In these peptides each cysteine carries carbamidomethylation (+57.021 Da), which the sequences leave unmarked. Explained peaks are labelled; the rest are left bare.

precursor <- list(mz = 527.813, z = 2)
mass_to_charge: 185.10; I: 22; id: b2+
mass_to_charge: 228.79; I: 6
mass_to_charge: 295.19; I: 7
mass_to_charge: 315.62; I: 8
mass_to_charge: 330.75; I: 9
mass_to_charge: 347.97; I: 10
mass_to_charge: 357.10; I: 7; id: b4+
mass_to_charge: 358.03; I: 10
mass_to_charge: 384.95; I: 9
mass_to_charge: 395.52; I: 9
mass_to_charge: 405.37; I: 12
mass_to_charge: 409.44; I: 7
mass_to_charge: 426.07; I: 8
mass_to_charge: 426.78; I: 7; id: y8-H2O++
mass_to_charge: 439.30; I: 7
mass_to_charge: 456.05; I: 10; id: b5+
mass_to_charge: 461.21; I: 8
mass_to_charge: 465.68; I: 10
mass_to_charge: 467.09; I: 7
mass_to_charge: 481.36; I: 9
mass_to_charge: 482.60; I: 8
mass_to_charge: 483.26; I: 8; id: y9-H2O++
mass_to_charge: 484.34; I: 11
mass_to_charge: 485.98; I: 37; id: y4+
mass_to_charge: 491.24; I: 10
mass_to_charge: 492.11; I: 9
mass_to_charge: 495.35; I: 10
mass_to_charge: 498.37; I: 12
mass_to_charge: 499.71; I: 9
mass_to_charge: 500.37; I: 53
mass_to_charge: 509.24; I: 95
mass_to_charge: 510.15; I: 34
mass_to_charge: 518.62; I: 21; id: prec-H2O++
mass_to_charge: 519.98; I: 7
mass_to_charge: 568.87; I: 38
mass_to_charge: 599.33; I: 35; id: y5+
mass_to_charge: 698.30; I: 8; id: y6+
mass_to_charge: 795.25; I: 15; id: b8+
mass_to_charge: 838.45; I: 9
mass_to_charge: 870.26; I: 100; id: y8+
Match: AIGDVLPELK (firm, 99%)
Modified residues: none
Molecular formula: C48H83N11O15
Calculated mass: 1053.6070 Da
Explained intensity: 38%
Backbone bonds with an ion: 5 of 9
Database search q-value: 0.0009
Protein: Glyceraldehyde-3-phosphate dehydrogenase (C8U37_105161, A0A2T5IN64)
Residues the ladder does not order: A1-I2, G3-D4, P7-E8, L9-K10

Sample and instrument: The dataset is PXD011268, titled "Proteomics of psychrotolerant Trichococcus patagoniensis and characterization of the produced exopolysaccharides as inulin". Species sampled: Trichococcus patagoniensis. Conditions of this sample: strain: DSM 18806T; material: cells; treatment: growth at 30 °C; extract: French press lysate, in-gel tryptic digest; fraction: gel slice d. For digestion, trypsin was used. Instrument: LTQ Orbitrap, CID. Fragment masses are of low resolution, good to about 0.5 m/z.